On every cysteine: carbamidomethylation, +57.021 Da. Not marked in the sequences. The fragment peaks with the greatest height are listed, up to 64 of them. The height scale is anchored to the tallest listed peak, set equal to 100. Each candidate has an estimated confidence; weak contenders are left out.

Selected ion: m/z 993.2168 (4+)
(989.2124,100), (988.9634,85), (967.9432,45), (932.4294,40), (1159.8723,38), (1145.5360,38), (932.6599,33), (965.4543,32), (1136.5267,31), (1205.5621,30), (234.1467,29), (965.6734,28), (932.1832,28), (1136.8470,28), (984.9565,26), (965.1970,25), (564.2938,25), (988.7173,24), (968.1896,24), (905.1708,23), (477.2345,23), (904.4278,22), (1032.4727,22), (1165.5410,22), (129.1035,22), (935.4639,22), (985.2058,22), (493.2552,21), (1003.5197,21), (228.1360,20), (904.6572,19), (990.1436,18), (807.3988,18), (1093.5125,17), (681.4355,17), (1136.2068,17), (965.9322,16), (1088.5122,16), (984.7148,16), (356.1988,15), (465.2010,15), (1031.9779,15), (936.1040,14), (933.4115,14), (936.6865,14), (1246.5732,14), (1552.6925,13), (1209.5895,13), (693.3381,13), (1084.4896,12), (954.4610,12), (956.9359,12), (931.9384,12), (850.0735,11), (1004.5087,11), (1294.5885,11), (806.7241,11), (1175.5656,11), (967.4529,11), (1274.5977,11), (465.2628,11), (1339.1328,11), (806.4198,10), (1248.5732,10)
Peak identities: precursor-NH3⁴⁺ M+1 at 989.21, precursor-NH3⁴⁺ at 988.96, b23³⁺ at 932.43, y30³⁺ at 1159.87, y20²⁺ at 1145.54, y20-H2O²⁺ at 1136.53, y31³⁺ at 1205.56, y2 at 234.15, b5 at 564.29, precursor-H2O⁴⁺ at 988.72, y4 at 477.23, y18²⁺ M+1 at 1032.47, b10 at 1165.54, y1-H2O at 129.10, b8 at 935.46, b4 at 493.26, y9 at 1003.52, b2 at 228.14, y29³⁺ at 1136.21, y19²⁺ at 1088.51, b3 at 356.20, y18²⁺ at 1031.98, b13 at 1552.69, y21²⁺ at 1209.59, b6 at 693.34, b28³⁺ at 1084.49, b16²⁺ at 954.46, b11 at 1294.59, y21³⁺ at 806.72, y11 at 1175.57, y17²⁺ at 967.45, a4 at 465.26, b7 at 806.42
Best candidate: LNQHAELETEEEEKNLEEQTERN[Deamidated]GDVANLENESK - 90%; alternatively LNQHAELETEEEEKNLEEQ[Deamidated]TERNGDVANLENESK - 5%
Intensity explained: 57%; Source protein: G protein-activated inward rectifier potassium channel 2 (KCNJ6, P48051); Residues: 389-422; Organism: Homo sapiens; Observed mass: 3968.838 Da; Order not shown by the fragments: L1-N2, T9-E10, E18-N23, G24-D25, V26-N28, L29-E30, N31-E32, S33-K34

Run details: The sample is from Homo sapiens. Proteolysis: trypsin. Fragmentation = HCD.